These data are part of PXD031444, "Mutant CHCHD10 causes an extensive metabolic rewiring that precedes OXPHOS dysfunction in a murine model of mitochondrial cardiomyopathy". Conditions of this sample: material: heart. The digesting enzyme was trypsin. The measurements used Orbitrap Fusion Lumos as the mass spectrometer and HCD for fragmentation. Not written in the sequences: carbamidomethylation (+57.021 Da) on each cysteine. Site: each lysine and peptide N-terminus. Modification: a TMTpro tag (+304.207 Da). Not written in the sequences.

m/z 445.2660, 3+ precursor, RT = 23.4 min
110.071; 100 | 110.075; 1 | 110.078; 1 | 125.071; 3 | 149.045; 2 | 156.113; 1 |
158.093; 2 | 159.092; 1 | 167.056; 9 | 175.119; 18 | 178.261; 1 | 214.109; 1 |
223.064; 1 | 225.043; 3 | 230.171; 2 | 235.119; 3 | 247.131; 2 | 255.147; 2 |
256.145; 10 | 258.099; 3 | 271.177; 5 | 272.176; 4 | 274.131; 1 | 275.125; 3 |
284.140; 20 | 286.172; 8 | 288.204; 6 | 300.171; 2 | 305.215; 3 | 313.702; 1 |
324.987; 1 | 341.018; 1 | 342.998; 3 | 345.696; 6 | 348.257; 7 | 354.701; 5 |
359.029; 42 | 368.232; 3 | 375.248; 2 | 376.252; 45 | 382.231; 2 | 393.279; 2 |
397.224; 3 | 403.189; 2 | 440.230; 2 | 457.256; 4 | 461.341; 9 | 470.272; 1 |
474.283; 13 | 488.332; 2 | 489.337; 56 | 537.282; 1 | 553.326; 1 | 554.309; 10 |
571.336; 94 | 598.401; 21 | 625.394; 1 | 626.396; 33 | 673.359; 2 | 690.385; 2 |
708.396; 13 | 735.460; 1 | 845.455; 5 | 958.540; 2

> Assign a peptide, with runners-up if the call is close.
AIHHPWIR
Posterior probability: 99%

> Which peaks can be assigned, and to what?
immonium H 110.07
y1-NH3 158.09
immonium W 159.09
y1 175.12
int HP 235.12
int HH-CO 247.13
int PW-CO 256.15
y2-NH3 271.18
int WI-CO 272.18
int HH 275.13
int PW 284.14
y4++ 286.17
y2 288.20
int WI 300.17
tag ion 305.22
b3++ 313.70
a1 348.26
y5++ 354.70
b1 376.25
b4++ 382.23
int PWI 397.22
y3-NH3 457.26
a2 461.34
y3 474.28
b2 489.34
y4-H2O 553.33
y4-NH3 554.31
y4 571.34
a3 598.40
b3 626.40
y5 708.40
y6 845.46
y7 958.54

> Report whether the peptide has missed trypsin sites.
Missed cleavages: none.